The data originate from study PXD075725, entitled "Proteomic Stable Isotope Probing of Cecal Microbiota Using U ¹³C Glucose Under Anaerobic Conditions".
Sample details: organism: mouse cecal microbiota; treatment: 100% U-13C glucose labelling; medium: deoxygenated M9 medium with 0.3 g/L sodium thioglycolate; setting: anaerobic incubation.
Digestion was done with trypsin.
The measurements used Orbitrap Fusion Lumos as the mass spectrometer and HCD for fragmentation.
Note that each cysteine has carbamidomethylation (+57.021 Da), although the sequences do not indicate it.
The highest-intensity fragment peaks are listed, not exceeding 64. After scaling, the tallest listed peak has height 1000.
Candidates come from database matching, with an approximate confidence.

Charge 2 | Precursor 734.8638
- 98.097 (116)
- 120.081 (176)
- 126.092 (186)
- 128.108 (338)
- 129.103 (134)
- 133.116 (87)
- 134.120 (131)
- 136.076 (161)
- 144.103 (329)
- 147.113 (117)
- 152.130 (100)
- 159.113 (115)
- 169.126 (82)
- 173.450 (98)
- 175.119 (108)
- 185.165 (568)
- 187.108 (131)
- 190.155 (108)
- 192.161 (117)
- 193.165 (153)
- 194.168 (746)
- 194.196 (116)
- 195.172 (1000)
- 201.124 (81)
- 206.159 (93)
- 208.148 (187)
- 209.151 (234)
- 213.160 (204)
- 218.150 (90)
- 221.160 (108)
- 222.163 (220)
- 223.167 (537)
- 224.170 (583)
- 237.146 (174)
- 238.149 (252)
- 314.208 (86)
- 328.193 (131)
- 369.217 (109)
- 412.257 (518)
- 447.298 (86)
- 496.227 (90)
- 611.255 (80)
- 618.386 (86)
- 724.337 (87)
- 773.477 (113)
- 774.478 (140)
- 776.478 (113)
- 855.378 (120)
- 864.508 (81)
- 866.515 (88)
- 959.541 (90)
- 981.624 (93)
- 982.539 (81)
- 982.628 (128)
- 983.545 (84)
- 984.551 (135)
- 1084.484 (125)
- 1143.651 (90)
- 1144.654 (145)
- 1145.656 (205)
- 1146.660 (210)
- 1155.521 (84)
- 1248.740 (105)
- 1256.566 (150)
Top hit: VITATQMLDSMMK
Conf.: probable
Next best: none in contention
Molecular formula: C61H109N15O20S3
Intensity explained: 16%
Precursor neutral mass: 1467.713 Da
Order not fixed by the main ion series: V1-I2, T5-Q6, S10-M12
Matched peaks:
- 98.097 (116) ?
- 120.081 (176) ?
- 126.092 (186) ?
- 128.108 (338) ?
- 129.103 (134) y1-H2O
- 133.116 (87) ?
- 134.120 (131) ?
- 136.076 (161) ?
- 144.103 (329) ?
- 147.113 (117) y1
- 152.130 (100) ?
- 159.113 (115) ?
- 169.126 (82) ?
- 173.450 (98) ?
- 175.119 (108) ?
- 185.165 (568) a2
- 187.108 (131) ?
- 190.155 (108) ?
- 192.161 (117) ?
- 193.165 (153) ?
- 194.168 (746) ?
- 194.196 (116) ?
- 195.172 (1000) ?
- 201.124 (81) ?
- 206.159 (93) ?
- 208.148 (187) ?
- 209.151 (234) ?
- 213.160 (204) b2
- 218.150 (90) ?
- 221.160 (108) ?
- 222.163 (220) ?
- 223.167 (537) ?
- 224.170 (583) ?
- 237.146 (174) ?
- 238.149 (252) ?
- 314.208 (86) b3
- 328.193 (131) ?
- 369.217 (109) ?
- 412.257 (518) ?
- 447.298 (86) ?
- 496.227 (90) y4
- 611.255 (80) y5
- 618.386 (86) ?
- 724.337 (87) y6
- 773.477 (113) ?
- 774.478 (140) ?
- 776.478 (113) ?
- 855.378 (120) y7
- 864.508 (81) ?
- 866.515 (88) ?
- 959.541 (90) ?
- 981.624 (93) ?
- 982.539 (81) ?
- 982.628 (128) ?
- 983.545 (84) ?
- 984.551 (135) ?
- 1084.484 (125) y9
- 1143.651 (90) ?
- 1144.654 (145) ?
- 1145.656 (205) ?
- 1146.660 (210) ?
- 1155.521 (84) y10
- 1248.740 (105) ?
- 1256.566 (150) y11